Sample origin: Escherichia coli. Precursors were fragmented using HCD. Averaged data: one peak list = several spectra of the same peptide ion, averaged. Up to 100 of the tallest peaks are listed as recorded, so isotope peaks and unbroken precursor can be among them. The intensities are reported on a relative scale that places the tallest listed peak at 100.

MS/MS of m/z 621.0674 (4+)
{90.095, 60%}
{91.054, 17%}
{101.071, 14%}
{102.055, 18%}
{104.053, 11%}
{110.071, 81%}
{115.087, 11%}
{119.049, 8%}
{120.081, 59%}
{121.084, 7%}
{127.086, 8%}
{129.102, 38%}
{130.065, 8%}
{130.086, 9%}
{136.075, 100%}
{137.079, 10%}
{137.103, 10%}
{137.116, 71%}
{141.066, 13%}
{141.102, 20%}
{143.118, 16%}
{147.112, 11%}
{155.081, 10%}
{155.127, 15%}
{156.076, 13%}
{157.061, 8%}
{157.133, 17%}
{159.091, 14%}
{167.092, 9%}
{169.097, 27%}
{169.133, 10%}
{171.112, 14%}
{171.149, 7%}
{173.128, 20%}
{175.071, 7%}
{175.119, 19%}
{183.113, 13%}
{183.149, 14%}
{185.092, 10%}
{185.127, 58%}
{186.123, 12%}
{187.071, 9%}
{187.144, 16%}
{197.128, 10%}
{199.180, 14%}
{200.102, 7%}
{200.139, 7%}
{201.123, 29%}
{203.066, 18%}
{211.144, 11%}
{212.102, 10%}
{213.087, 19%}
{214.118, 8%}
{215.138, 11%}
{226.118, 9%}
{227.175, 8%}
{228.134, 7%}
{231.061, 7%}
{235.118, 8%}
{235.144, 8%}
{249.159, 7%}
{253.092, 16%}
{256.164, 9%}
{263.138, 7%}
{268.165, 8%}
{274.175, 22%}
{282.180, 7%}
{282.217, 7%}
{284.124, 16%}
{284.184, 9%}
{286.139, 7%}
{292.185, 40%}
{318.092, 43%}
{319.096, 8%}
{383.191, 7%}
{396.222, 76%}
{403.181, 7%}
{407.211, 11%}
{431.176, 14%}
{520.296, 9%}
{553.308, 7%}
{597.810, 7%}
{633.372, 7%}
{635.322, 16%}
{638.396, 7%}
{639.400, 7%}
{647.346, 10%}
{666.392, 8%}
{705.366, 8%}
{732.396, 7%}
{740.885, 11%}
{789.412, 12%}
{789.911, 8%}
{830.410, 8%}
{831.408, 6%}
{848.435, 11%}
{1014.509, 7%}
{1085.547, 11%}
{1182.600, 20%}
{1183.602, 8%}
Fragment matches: [(136.08, "Y immonium"), (110.07, "H immonium"), (137.12, "y1-18"), (120.08, "F immonium"), (318.09, "internal-SDD"), (292.19, "y2"), (201.12, "b2"), (274.18, "y2-18"), (173.13, "a2"), (635.32, "y5"), (155.13, "y1"), (431.18, "b4"), (183.11, "b2-18"), (848.44, "y7"), (407.21, "y3"), (137.08, "Y immonium isotope"), (520.30, "y4"), (319.10, "internal-SDD isotope"), (403.18, "a4"), (121.08, "F immonium isotope")]
Best candidate: ISDDLYVFK[+8.0142]DASGTINVDIDHK[+8.0142]
Chance of being right: 90%
PTMs: a heavy SILAC label on K9 and a heavy SILAC label on K22 | Formula: C97[13C]12H169N23[15N]4O38 | Calculated monoisotopic mass: 2480.2406 Da | Share of listed intensity explained: 36% | Bonds covered: 8 of 21 | Source protein: Protein YgiW (ygiW, P0ADU5) | Location: 71-92 | Organism: Escherichia coli | Residues whose order the peaks leave open: I1-S2, L5-I15, N16-V17